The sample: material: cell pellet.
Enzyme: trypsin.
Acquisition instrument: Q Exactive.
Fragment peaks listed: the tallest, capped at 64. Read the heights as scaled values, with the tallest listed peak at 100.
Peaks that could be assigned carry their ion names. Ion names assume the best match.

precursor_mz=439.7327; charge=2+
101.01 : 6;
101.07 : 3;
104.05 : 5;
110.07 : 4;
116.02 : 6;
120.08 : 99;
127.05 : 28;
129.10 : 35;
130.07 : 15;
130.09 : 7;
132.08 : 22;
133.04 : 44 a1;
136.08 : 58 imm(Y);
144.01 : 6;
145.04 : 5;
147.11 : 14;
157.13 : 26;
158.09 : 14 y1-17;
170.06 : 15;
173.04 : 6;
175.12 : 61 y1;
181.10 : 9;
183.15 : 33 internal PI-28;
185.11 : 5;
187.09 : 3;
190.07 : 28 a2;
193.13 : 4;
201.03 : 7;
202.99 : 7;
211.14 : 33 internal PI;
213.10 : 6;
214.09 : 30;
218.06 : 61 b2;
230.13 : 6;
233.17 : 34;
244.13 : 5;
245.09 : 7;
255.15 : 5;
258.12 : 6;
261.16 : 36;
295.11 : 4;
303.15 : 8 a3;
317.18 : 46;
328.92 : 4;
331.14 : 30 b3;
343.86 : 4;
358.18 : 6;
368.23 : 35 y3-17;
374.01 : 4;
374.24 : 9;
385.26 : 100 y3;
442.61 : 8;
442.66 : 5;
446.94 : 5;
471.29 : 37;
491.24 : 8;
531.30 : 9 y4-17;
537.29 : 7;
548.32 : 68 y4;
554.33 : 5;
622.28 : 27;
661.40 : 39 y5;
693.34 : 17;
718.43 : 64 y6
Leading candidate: C(cam)GLYPIR
Assignment confidence: very strong, 99%
Calculated monoisotopic mass: 877.4480 Da | Backbone bonds with an ion: 5 of 6